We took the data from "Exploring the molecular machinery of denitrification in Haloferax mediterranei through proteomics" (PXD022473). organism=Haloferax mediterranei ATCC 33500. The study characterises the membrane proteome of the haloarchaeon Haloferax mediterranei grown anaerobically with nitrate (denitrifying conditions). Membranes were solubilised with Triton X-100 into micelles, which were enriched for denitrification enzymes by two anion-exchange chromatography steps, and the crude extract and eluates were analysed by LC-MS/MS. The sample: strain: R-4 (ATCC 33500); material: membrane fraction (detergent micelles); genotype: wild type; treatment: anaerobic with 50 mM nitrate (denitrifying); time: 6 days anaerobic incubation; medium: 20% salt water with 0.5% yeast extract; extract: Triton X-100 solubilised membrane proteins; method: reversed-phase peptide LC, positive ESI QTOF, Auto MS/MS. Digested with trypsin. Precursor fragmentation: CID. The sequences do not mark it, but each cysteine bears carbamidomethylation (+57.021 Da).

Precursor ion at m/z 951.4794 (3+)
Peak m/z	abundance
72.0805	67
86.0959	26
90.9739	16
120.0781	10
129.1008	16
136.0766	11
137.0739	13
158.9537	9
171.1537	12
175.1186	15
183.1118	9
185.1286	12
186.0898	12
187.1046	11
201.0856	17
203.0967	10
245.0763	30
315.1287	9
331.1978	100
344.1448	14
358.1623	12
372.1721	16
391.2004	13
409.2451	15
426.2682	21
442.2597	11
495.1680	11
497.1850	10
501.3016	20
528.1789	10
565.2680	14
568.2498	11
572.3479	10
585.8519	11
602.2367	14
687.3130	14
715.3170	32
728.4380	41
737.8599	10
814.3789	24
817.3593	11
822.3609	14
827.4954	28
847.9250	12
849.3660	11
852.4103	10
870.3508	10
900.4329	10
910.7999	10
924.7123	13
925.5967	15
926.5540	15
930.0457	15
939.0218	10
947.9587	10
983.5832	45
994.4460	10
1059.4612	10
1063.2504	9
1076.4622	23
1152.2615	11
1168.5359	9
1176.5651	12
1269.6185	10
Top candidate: DEVEELVDFIDSYESVGVVGVAGIPSK
Conf.: very high, 99%
Alternative assignments: -
Mods: none | Calculated monoisotopic mass: 2851.4015 Da | Precursor error: +5.2 ppm | Matched intensity: 53% | Backbone bonds with an ion: 13 of 26 | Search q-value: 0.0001 | Protein: Large ribosomal subunit protein uL10 (rplJ, I3R884) | Residues: 18-44 | Species: Haloferax mediterranei
Labelled peaks: y3 = 331.1978, V immonium = 72.0805, y11 = 983.5832, y8 = 728.4380, b6 = 715.3170, b2 = 245.0763, y9 = 827.4954, L/I immonium = 86.0959, b7 = 814.3789, b9 = 1076.4622, y4-H2O = 426.2682, y5 = 501.3016, y1-H2O = 129.1008, y10 = 926.5540, b3 = 344.1448, b5 = 602.2367, int(EVE) = 358.1623, int(DSYE) = 495.1680, Y immonium = 136.0766, y6 = 572.3479, F immonium = 120.0781